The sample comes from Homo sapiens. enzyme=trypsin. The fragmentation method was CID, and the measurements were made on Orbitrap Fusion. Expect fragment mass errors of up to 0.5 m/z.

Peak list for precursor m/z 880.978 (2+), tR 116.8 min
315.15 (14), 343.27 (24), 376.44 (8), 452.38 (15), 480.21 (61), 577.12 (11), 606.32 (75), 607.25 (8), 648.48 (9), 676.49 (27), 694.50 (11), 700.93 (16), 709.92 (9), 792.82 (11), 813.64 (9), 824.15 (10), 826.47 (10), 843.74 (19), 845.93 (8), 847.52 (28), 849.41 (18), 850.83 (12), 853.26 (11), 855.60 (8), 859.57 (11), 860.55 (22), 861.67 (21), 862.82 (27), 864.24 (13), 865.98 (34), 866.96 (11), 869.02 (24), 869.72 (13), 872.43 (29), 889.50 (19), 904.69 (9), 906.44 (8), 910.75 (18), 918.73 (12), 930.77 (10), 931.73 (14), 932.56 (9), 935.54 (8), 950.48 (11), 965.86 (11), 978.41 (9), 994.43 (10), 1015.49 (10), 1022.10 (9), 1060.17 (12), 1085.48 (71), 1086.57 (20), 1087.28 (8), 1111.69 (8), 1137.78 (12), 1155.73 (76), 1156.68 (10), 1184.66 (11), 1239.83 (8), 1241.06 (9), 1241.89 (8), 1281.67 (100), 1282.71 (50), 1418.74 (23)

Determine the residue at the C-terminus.
Residue: arginine (R).

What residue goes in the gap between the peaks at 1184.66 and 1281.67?
With a residue mass of 97.05, proline (P) matches the gap of 97.01.

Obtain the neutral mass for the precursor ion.
Result 1759.941 Da; calc: (m/z − 1.00728) × 2.

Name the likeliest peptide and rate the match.
(tmt)-LHPVPVPADWMNR [99%]

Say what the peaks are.
b1: 343.27
a2: 452.38
b2: 480.21
y4: 606.32
y4 13C: 607.25
a4: 648.48
b4: 676.49
y12(2+): 709.92
y7: 889.50
y9: 1085.48
y9 13C: 1086.57
b9-H2O: 1137.78
b9: 1155.73
b9 13C: 1156.68
y10: 1184.66
y11: 1281.67
y11 13C: 1282.71
y12: 1418.74